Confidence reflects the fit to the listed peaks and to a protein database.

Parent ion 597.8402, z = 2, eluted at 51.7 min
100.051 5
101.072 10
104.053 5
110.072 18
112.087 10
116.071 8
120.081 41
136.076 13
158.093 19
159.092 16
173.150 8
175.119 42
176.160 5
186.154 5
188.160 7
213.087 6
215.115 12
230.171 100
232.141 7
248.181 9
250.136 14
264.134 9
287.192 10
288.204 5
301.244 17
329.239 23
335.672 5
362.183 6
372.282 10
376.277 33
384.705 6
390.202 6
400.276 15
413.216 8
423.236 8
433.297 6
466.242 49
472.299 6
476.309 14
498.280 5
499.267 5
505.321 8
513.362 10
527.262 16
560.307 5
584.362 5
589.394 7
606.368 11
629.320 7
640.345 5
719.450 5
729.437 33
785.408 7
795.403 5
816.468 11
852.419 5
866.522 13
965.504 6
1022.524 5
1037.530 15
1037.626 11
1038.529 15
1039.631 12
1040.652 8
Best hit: (+229.16)-GIITDSFGR [50%] / (+229.16)-GILTDSFGR [50%]
Neutral mass: 1193.666 Da
Annotation, taking the likeliest candidate: 112.087 -> imm R-NH3; 120.081 -> imm F; 158.093 -> y1-NH3; 175.119 -> y1; 215.115 -> y2-NH3; 230.171 -> cleaved tag; 232.141 -> y2; 287.192 -> b1; 362.183 -> y3-NH3; 372.282 -> a2; 400.276 -> b2; 466.242 -> y4; 513.362 -> b3; 729.437 -> b5; 795.403 -> y7; 816.468 -> b6

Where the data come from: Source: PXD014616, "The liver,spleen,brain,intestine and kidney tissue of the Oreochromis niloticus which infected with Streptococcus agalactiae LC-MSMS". The specimen is from Oreochromis niloticus niloticus. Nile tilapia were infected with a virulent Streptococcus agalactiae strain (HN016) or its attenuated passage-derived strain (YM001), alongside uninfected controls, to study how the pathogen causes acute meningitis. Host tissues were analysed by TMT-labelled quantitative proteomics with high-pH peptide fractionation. Sample details: fraction: 5. Proteins were cut into peptides with trypsin. The peptide ions were fragmented by HCD; the mass spectrometer was Q Exactive.